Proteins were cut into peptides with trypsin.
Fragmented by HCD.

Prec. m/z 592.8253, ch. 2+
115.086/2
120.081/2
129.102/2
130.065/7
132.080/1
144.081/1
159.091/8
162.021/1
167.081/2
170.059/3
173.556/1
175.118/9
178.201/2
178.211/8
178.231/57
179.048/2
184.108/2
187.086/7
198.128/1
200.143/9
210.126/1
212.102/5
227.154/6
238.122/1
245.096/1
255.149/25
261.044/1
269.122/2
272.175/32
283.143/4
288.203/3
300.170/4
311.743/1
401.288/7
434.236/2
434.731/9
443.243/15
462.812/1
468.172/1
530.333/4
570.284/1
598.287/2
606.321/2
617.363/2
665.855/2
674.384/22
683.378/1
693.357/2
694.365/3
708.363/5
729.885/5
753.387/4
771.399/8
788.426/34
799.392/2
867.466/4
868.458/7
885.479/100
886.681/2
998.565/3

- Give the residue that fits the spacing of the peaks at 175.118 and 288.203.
  A difference of 113.085 is observed; it matches leucine or isoleucine (L/I), residue mass 113.084.

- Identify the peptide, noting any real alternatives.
  WLPNGSELLR
Probability: 0.99

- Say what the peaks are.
  - y1, 175.118
- y2, 288.203
- y3, 401.288
- y4, 530.333
- y5, 617.363
- y6, 674.384
- y7, 788.426
- y8, 885.479
- y8^2, 443.243
- y9, 998.565
- b2, 300.170
- y7-17, 771.399
- y8-18, 867.466
- y8-17, 868.458
- y8-18^2, 434.236
- y8-17^2, 434.731
- a2, 272.175
- internal PN-28, 184.108
- internal PN, 212.102
- internal PNG, 269.122
- internal PNGSEL, 598.287
- W immonium, 159.091

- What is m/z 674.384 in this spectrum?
  For m/z 674.384, the assignment is y6: the last 6 residues (GSELLR), charge 1+.

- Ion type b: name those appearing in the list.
  b2.

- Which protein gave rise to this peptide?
  RNA polymerase subunit (Q8LD68), residues 186 to 195; the same sequence is also encoded elsewhere (other genes: 3).

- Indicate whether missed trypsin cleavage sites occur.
  No missed cleavages.